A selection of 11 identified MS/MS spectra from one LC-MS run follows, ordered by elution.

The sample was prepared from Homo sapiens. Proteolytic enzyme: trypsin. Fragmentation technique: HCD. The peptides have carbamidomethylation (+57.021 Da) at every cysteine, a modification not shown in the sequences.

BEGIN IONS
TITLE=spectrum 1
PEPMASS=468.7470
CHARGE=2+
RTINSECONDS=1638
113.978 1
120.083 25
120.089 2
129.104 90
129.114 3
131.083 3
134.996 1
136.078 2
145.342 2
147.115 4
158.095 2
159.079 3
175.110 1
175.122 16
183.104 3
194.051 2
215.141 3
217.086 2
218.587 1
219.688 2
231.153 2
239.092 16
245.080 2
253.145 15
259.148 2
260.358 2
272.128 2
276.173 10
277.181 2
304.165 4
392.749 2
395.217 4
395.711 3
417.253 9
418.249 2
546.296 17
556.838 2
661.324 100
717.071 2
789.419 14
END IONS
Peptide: FKN[Deamidated]ELER (confidence 0.99)
Precursor mass error: +8.7 ppm | Order taken from the database: none
Matched peaks: 661.324 = y5; 120.083 = imm. F; 546.296 = y4; 175.122 = y1; 789.419 = y6; 276.173 = b2; 417.253 = y3; 395.217 = y6²⁺; 304.165 = y2; 129.114 = imm. R; 259.148 = b2-NH3; 245.080 = N[Deamidated]E internal; 217.086 = N[Deamidated]E-CO internal; 158.095 = y1-NH3

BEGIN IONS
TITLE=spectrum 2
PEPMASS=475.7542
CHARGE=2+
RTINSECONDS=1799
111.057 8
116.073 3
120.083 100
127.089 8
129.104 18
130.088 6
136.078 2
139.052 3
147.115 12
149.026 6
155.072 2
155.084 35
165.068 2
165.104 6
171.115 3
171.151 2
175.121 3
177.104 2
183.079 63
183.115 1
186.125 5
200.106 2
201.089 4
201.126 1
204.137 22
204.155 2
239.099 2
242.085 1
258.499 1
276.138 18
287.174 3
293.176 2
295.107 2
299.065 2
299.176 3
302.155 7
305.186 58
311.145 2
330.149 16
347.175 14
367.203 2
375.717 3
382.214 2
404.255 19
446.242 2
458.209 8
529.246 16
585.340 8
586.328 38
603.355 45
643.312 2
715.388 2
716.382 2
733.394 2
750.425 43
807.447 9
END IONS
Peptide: [Acetyl]-TGFQAVTGK (confidence 0.99)
Precursor mass error: +7.3 ppm | Order taken from the database: Q4-A5
Matched peaks: 120.083 = imm. F; 183.079 = b2-H2O; 305.186 = y3; 603.355 = y6; 750.425 = y7; 586.328 = y6-NH3; 204.137 = y2; 404.255 = y4; 276.138 = FQ internal; 129.104 = y1-H2O; 529.246 = b5-H2O; 330.149 = b3-H2O; 347.175 = FQA internal; 147.115 = y1; 807.447 = y8; 585.340 = y6-H2O; 458.209 = b4-H2O; 130.088 = y1-NH3; 186.125 = y2-H2O; 201.089 = b2; 299.176 = QAV internal; 116.073 = a1; 287.174 = y3-H2O; 375.717 = y7²⁺; 171.115 = AV internal; 367.203 = y7-NH3²⁺; 200.106 = QA internal; 733.394 = y7-NH3; 293.176 = y6-H2O²⁺; 183.115 = VT-H2O internal; 201.126 = VT internal

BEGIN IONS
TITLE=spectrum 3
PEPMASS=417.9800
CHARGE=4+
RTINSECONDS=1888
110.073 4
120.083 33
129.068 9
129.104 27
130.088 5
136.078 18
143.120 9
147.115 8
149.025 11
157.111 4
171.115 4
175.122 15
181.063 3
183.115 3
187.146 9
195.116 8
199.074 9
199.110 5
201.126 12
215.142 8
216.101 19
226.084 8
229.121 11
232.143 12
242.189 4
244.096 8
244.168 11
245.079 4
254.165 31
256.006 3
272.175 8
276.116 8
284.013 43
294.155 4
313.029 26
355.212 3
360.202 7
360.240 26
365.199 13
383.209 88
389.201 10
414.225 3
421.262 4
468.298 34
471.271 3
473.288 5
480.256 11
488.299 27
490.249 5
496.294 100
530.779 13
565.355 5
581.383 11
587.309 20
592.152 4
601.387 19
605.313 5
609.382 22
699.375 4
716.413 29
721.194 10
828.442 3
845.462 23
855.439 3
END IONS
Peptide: RPELLTNEDLQGRK (confidence 0.90)
Precursor mass error: -2.7 ppm | Order taken from the database: R1-P2, G12-R13
Matched peaks: 496.294 = b4; 383.209 = b3; 468.298 = a4; 254.165 = b2; 716.413 = y6; 129.104 = y1-H2O; 488.299 = y4; 360.240 = y3; 845.462 = y7; 609.382 = b5; 216.101 = TN internal; 601.387 = y5; 530.779 = y9²⁺; 365.199 = b3-H2O; 201.126 = DL-CO internal; 480.256 = y8²⁺; 229.121 = DL internal; 581.383 = a5; 187.146 = LT-CO internal; 226.084 = NE-H2O internal; 215.142 = LT internal; 147.115 = y1; 244.096 = NE internal; 130.088 = y1-NH3; 245.079 = ED internal; 355.212 = a3; 414.225 = y7-H2O²⁺; 471.271 = y4-NH3

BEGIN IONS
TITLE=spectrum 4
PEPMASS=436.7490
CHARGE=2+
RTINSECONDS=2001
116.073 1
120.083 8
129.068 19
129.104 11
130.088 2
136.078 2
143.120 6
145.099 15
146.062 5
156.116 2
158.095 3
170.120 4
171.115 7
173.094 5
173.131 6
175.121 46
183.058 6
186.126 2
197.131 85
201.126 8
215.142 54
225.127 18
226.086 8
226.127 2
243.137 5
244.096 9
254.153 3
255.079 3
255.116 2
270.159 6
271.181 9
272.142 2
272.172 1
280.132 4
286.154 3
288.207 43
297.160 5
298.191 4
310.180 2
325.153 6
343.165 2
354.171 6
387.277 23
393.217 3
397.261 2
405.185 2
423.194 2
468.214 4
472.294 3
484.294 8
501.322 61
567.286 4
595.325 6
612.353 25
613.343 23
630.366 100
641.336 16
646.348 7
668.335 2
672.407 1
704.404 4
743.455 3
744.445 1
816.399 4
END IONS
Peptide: Q[Deamidated]IENVLR (confidence 0.99)
Precursor mass error: +8.1 ppm | Order taken from the database: none
Matched peaks: 630.366 = y5; 501.322 = y4; 215.142 = a2; 175.121 = y1; 288.207 = y2; 612.353 = y5-H2O; 387.277 = y3; 613.343 = y5-NH3; 225.127 = b2-H2O; 244.096 = EN internal; 271.181 = y2-NH3; 484.294 = y4-NH3; 226.086 = EN-H2O internal; 354.171 = b3-H2O; 325.153 = ENV-H2O internal; 243.137 = b2; 567.286 = b5-H2O; 468.214 = b4-H2O; 158.095 = y1-NH3; 743.455 = y6; 343.165 = ENV internal

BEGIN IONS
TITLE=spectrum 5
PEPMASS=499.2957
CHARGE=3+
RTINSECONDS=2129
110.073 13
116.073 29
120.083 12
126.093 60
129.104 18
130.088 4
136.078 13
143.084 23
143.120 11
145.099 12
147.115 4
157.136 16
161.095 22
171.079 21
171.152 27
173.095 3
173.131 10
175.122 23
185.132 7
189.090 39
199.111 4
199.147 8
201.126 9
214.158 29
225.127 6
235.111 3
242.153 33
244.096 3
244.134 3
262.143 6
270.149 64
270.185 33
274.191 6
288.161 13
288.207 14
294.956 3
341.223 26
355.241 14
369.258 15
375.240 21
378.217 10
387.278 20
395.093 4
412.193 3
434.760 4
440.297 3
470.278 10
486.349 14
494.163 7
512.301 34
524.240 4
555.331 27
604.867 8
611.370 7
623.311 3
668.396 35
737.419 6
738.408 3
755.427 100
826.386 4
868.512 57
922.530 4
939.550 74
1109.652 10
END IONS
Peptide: STVVK[Acetyl]AISGVHTVR (confidence 0.99)
Precursor mass error: +9.0 ppm | Order taken from the database: S1-T2
Matched peaks: 755.427 = y7; 939.550 = y9; 270.149 = b3-H2O; 126.093 = imm. K(ac)-NH3; 868.512 = y8; 189.090 = b2; 668.396 = y6; 512.301 = y4; 242.153 = K[Acetyl]A internal; 270.185 = VK[Acetyl] internal; 214.158 = K[Acetyl]A-CO internal; 555.331 = y10²⁺; 171.152 = VV-CO internal; 341.223 = VK[Acetyl]A internal; 175.122 = y1; 161.095 = a2; 171.079 = b2-H2O; 375.240 = y3; 157.136 = AI-CO internal; 369.258 = VVK[Acetyl] internal; 355.241 = K[Acetyl]AI internal; 288.161 = b3; 110.073 = imm. H; 143.120 = imm. K(ac); 1109.652 = y10; 470.278 = y9²⁺; 378.217 = y7²⁺; 173.131 = TV-CO internal; 201.126 = TV internal; 604.867 = y11²⁺; 199.147 = VV internal; 185.132 = AI internal; 611.370 = y5; 737.419 = y7-H2O; 274.191 = y2; 922.530 = y9-NH3; 434.760 = y8²⁺; 244.134 = SGV internal

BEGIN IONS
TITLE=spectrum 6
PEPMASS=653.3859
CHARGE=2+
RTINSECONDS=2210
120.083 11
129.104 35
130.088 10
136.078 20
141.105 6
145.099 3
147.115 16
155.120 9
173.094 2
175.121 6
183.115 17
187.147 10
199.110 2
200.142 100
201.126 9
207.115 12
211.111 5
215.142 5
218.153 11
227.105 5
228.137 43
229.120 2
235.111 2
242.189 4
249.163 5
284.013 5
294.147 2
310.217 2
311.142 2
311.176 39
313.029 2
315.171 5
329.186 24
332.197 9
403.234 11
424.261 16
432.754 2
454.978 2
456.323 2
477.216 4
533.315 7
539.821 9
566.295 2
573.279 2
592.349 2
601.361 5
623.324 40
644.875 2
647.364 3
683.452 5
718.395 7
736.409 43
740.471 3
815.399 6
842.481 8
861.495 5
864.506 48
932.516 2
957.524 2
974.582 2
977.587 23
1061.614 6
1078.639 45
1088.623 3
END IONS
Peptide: NITIKLGYANAK (confidence 0.99)
Precursor mass error: +9.2 ppm | Order taken from the database: N1-I2
Matched peaks: 200.142 = a2; 864.506 = y8; 1078.639 = y10; 228.137 = b2; 736.409 = y7; 623.324 = y6; 311.176 = b3-H2O; 129.104 = y1-H2O; 329.186 = b3; 977.587 = y9; 136.078 = imm. Y; 147.115 = y1; 424.261 = b4-H2O; 207.115 = YA-CO internal; 218.153 = y2; 403.234 = y4; 130.088 = y1-NH3; 187.147 = IT-CO internal; 201.126 = y2-NH3; 332.197 = y3; 539.821 = y10²⁺; 1061.614 = y10-NH3; 683.452 = b6; 315.171 = y3-NH3; 211.111 = b2-NH3; 215.142 = IT internal; 242.189 = IK internal; 1088.623 = b10; 740.471 = b7; 456.323 = ITIK internal; 974.582 = b9; 566.295 = y5; 235.111 = YA internal; 644.875 = precursor-NH3²⁺; 432.754 = y8²⁺

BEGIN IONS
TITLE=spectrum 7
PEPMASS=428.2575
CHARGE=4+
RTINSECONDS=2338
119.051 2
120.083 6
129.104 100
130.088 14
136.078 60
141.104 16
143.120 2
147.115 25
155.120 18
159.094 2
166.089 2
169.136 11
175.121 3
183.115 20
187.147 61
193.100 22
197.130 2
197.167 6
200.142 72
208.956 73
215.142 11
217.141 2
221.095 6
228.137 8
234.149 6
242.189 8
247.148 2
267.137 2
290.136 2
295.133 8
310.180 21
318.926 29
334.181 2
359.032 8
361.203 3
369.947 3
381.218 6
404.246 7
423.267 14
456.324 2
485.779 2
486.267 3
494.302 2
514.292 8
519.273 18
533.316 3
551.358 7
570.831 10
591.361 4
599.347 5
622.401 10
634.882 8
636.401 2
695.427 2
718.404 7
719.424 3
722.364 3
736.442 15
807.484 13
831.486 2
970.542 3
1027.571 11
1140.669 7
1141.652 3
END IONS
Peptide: NITIKLGYANAKIYK (confidence 0.99)
Precursor mass error: +7.8 ppm | Order taken from the database: N1-I2, T3-I4
Matched peaks: 129.104 = y1-H2O; 200.142 = a2; 136.078 = imm. Y; 147.115 = y1; 310.180 = y2; 736.442 = y6; 130.088 = y1-NH3; 423.267 = y3; 807.484 = y7; 1027.571 = y9; 570.831 = y10²⁺; 622.401 = y5; 634.882 = y11²⁺; 514.292 = y9²⁺; 228.137 = b2; 551.358 = y4; 1140.669 = y10; 404.246 = y7²⁺; 970.542 = y8; 719.424 = y6-NH3; 1141.652 = b11-H2O; 456.324 = ITIK internal; 485.779 = y8²⁺; 334.181 = LGY internal

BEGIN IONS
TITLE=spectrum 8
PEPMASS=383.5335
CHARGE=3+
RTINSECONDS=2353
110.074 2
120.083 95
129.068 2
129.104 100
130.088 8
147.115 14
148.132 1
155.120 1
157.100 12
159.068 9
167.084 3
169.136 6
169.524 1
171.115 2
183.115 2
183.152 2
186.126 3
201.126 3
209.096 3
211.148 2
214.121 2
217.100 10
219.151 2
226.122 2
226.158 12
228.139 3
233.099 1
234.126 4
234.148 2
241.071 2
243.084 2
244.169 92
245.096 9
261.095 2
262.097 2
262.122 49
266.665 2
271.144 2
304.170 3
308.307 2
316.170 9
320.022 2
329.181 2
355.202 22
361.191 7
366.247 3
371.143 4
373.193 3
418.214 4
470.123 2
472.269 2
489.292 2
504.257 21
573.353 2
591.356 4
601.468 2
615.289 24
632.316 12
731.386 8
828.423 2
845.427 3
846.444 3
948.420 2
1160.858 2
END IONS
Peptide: GVFNVQMEPK (confidence 0.99)
Precursor mass error: +7.9 ppm | Order taken from the database: G1-V2, M7-E8
Matched peaks: 129.104 = a2; 120.083 = imm. F; 244.169 = y2; 262.122 = FN internal; 615.289 = y5-NH3; 355.202 = y3-H2O; 504.257 = y4; 147.115 = y1; 157.100 = b2; 226.158 = y2-H2O; 632.316 = y5; 731.386 = y6; 130.088 = y1-NH3; 361.191 = VFN internal; 234.126 = FN-CO internal; 418.214 = b4; 186.126 = NV-CO internal; 228.139 = VQ internal; 845.427 = y7; 304.170 = b3; 214.121 = NV internal; 243.084 = ME-H2O internal; 261.095 = ME internal; 233.099 = ME-CO internal

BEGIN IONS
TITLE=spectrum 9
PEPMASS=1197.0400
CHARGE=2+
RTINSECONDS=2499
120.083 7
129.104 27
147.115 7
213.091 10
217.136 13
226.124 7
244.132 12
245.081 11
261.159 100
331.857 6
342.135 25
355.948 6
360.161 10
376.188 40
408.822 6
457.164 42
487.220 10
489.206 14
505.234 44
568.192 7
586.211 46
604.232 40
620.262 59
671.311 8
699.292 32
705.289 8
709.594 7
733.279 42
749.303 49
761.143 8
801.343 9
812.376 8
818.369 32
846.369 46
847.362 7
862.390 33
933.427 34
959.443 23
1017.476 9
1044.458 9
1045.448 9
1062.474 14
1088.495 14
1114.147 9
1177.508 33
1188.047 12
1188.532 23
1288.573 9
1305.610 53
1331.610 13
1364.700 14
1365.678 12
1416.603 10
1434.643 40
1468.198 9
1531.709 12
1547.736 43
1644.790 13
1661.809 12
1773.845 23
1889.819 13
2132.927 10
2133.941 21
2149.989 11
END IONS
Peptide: FPDEDEILEKDEALEDEDNK (confidence 0.99)
Precursor mass error: +8.9 ppm | Order taken from the database: F1-D3
Matched peaks: 261.159 = y2; 620.262 = y5; 1305.610 = y11; 749.303 = y6; 846.369 = b7; 586.211 = PDEDE internal; 505.234 = y4; 1547.736 = y13; 457.164 = PDED internal; 733.279 = b6; 376.188 = y3; 1434.643 = y12; 604.232 = b5; 933.427 = y8; 1177.508 = y10; 862.390 = y7; 699.292 = PDEDEI internal; 818.369 = a7; 129.104 = y1-H2O; 342.135 = PDE internal; 1188.532 = precursor-NH3²⁺; 959.443 = b8; 1773.845 = b15; 2133.941 = b18 iso1; 1062.474 = y9; 489.206 = b4; 1088.495 = b9; 1644.790 = b14; 1331.610 = b11; 217.136 = a2; 1188.047 = precursor-H2O²⁺; 1531.709 = b13; 244.132 = y2-NH3; 245.081 = DE internal; 213.091 = PD internal; 2132.927 = b18; 360.161 = b3; 487.220 = y4-H2O; 1044.458 = y9-H2O; 1288.573 = y11-NH3; 1045.448 = y9-NH3; 1017.476 = y17²⁺; 120.083 = imm. F; 147.115 = y1

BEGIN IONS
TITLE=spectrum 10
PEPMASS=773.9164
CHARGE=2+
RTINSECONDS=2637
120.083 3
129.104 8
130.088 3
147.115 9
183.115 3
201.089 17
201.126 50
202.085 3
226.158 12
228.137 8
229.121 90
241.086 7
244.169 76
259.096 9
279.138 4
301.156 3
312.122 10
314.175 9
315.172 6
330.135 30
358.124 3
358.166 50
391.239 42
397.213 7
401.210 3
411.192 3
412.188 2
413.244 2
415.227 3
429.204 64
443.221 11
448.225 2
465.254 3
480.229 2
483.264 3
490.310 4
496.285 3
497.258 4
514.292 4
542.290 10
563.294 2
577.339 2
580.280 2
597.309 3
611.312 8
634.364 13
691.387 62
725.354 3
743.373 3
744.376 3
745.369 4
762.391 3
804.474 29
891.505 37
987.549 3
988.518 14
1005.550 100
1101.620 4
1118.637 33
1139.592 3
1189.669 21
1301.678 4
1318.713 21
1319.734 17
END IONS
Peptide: VQ[Deamidated]EAINSLGGSVFPK (confidence 0.99)
Precursor mass error: +9.3 ppm | Order taken from the database: V1-Q2
Matched peaks: 1005.550 = y10; 229.121 = b2; 244.169 = y2; 429.204 = b4; 691.387 = y7; 358.166 = b3; 201.126 = a2; 391.239 = y3; 891.505 = y9; 1118.637 = y11; 330.135 = Q[Deamidated]EA internal; 804.474 = y8; 1189.669 = y12; 1318.713 = y13; 201.089 = EA internal; 988.518 = y10-NH3; 634.364 = y6; 226.158 = y2-H2O; 443.221 = Q[Deamidated]EAI internal; 312.122 = Q[Deamidated]EA-H2O internal; 542.290 = b5; 259.096 = Q[Deamidated]E internal; 314.175 = EAI internal; 147.115 = y1; 129.104 = y1-H2O; 228.137 = IN internal; 241.086 = Q[Deamidated]E-H2O internal; 315.172 = INS internal; 514.292 = a5; 490.310 = y4; 401.210 = a4; 130.088 = y1-NH3; 120.083 = imm. F; 411.192 = b4-H2O; 301.156 = GGSV internal; 725.354 = b7-H2O; 202.085 = NS internal; 743.373 = b7; 577.339 = y5

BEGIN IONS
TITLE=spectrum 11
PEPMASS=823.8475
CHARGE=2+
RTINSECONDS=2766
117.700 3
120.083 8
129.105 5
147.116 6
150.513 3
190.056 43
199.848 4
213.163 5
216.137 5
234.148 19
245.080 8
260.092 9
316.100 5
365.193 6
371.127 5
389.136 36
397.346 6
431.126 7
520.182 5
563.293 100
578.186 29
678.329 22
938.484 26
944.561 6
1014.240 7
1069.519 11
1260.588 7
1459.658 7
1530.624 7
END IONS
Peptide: [Acetyl]-M[Oxidation]SGDEMIFDPTMSK (confidence 0.90)
Precursor mass error: +7.9 ppm | Order taken from the database: S2-E5, I7-F8, P10-T11
Matched peaks: 563.293 = y5; 190.056 = b1; 389.136 = SGDE internal; 578.186 = b5; 938.484 = y8; 678.329 = y6; 234.148 = y2; 1069.519 = y9; 260.092 = SGD internal; 245.080 = DE internal; 120.083 = imm. F; 431.126 = b4-H2O; 365.193 = y3; 147.116 = y1; 129.105 = y1-H2O; 216.137 = y2-H2O; 316.100 = b3-H2O